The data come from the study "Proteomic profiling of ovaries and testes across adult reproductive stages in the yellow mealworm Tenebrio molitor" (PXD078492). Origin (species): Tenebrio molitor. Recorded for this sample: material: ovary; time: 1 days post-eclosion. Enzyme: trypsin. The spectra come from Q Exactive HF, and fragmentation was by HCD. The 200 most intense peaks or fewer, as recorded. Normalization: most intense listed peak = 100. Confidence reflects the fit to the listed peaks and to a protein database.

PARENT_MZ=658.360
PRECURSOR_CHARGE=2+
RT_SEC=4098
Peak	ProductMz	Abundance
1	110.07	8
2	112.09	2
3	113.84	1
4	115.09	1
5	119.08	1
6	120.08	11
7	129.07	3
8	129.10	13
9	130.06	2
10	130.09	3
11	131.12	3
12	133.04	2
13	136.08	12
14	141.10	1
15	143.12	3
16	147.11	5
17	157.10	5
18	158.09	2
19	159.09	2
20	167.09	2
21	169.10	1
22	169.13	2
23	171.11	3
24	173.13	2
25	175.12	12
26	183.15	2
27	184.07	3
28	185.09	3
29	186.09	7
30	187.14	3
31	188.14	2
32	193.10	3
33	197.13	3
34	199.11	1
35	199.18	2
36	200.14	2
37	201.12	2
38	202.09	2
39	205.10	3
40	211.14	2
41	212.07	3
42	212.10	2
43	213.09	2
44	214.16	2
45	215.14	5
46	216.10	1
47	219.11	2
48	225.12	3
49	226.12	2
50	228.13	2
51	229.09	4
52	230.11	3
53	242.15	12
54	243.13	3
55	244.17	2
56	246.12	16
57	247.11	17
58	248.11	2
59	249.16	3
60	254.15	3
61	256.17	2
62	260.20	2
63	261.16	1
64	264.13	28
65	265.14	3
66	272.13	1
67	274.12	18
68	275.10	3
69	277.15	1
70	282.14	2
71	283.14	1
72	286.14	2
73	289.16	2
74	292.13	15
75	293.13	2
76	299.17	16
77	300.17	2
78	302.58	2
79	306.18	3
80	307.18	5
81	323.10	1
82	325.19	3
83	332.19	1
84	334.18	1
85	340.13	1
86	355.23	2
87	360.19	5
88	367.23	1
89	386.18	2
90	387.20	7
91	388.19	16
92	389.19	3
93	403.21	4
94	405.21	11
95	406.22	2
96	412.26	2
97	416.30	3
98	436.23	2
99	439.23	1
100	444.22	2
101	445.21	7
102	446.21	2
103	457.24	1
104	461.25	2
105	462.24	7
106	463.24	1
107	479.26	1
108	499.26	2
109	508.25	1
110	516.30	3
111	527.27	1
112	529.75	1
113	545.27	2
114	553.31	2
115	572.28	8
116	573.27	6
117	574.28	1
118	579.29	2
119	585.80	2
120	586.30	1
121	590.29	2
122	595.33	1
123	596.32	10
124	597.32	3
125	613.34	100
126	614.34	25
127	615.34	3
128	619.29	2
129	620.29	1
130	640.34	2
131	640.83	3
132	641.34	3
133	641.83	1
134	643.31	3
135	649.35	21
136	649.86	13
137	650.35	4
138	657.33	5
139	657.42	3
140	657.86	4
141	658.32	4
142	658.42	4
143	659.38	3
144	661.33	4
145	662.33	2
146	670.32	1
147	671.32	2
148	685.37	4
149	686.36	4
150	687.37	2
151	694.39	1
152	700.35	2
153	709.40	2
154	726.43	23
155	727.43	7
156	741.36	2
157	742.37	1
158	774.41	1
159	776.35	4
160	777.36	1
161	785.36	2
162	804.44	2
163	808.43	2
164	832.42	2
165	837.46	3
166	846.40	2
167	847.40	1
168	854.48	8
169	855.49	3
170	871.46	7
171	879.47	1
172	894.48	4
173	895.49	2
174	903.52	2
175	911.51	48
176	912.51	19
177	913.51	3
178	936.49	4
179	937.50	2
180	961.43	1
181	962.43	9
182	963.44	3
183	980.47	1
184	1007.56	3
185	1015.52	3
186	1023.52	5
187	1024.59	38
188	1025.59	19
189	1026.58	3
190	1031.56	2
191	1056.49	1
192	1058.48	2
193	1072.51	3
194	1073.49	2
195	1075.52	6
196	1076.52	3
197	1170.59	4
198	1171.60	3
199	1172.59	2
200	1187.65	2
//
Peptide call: QYLGQIPLNNR (0.99)
Calculated mass: 1314.7044 Da; Backbone bonds with an ion: 9 of 10; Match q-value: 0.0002; Measured neutral mass: 1314.705 Da
Identified fragments: immonium R-NH3 at 112.09, immonium Y at 136.08, int(LG-CO) at 143.12, y1-NH3 at 158.09, int(LG) at 171.11, y1 at 175.12, int(IP-CO) at 183.15, int(GQ) at 186.09, int(LN-CO) at 200.14, int(IP) at 211.14, int(LN) at 228.13, int(NN) at 229.09, int(YL-CO) at 249.16, a2 at 264.13, a2 isotope at 265.14, y2-NH3 at 272.13, b2-H2O at 274.12, int(YL) at 277.15, y2 at 289.16, b2 at 292.13, b2 isotope at 293.13, int(LGQ) at 299.17, int(LGQ) isotope at 300.17, y5 2+ at 307.18, int(PLN) at 325.19, int(YLG) at 334.18, y3-NH3 at 386.18, b3-H2O at 387.20, b3-NH3 at 388.19, b3-NH3 isotope at 389.19, y3 at 403.21, b3 at 405.21, b3 isotope at 406.22, int(PLNN) at 439.23, b4-H2O at 444.22, b4-NH3 at 445.21, b4-NH3 isotope at 446.21, b4 at 462.24, b4 isotope at 463.24, y4-NH3 at 499.26, b5-H2O at 572.28, b5-H2O isotope at 573.27, b5-H2O 2nd isotope at 574.28, b5 at 590.29, y5-NH3 at 596.32, y5-NH3 isotope at 597.32, y5 at 613.34, y5 isotope at 614.34, precursor-H2O 2+ at 649.35, precursor-H2O 2+ isotope at 649.86, precursor-H2O 2+ 2nd isotope at 650.35, b6-H2O at 685.37, b6-NH3 at 686.36, y6-NH3 at 709.40, y6 at 726.43, y6 isotope at 727.43, y7-NH3 at 837.46, y7 at 854.48, y7 isotope at 855.49, y8-NH3 at 894.48, y8-NH3 isotope at 895.49, y8 at 911.51, y8 isotope at 912.51, y8 2nd isotope at 913.51, y9-NH3 at 1007.56, y9 at 1024.59, y9 isotope at 1025.59, y9 2nd isotope at 1026.58, y10 at 1187.65
Probably mixed in: LQLWDTAGQER (2+, m/z 658.83): b2 at 242.15, b3 at 355.23, y6 at 661.33, y7 at 776.35, y8 at 962.43, y9 at 1075.52